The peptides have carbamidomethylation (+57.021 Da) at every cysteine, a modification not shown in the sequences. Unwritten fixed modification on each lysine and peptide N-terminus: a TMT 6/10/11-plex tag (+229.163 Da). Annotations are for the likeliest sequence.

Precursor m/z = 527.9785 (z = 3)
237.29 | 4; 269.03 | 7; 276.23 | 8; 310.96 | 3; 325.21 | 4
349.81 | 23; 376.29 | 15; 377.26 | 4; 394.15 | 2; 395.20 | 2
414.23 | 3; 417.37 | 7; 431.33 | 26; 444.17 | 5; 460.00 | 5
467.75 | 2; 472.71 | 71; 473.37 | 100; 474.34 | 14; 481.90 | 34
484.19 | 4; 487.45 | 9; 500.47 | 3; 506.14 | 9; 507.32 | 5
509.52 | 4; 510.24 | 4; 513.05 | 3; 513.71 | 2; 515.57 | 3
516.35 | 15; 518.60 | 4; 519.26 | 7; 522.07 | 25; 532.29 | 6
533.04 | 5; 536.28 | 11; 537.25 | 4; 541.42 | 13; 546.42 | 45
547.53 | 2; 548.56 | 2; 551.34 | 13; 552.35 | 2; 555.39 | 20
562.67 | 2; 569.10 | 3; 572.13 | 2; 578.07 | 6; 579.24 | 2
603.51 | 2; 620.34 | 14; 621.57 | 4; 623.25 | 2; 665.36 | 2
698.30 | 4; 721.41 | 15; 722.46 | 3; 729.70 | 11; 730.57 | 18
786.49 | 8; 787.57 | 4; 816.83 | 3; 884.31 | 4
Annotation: 376.29 -> y1+ +K; 473.37 -> y2+ +P; 620.34 -> y3+ +F; 721.41 -> y4+ +T; 516.35 -> y6++ +FY; 414.23 -> b2+ +AL; 551.34 -> b3+ +H; 276.23 -> b3++; 349.81 -> b4++ +F; 431.33 -> b5++ +Y; 481.90 -> b6++ +T; 555.39 -> b7++ +F; 472.71 -> b6-H2O++; 546.42 -> b7-H2O++; 522.07 -> p-H2O+++; 377.26 -> y1+ isotope; 474.34 -> y2+ isotope; 552.35 -> b3+ isotope; 722.46 -> y4+ isotope
Rank 1: ALHFYTFPK, very strong, 99%
Modified residues: only the fixed ones; Chemical formula: C73[13C]8H118N14[15N]2O16; Monoisotopic mass: 1580.9121 Da; Error: +1.0 ppm; Explained intensity: 67%; Backbone bonds with an ion: 7 of 8; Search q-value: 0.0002; Residues the ladder does not order: A1-L2

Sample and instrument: The sample analysed here came from Homo sapiens. The proteins underwent trypsin digestion. Fragmentation was carried out by CID, with Orbitrap Fusion as the instrument. Expect fragment mass errors of up to 0.5 m/z.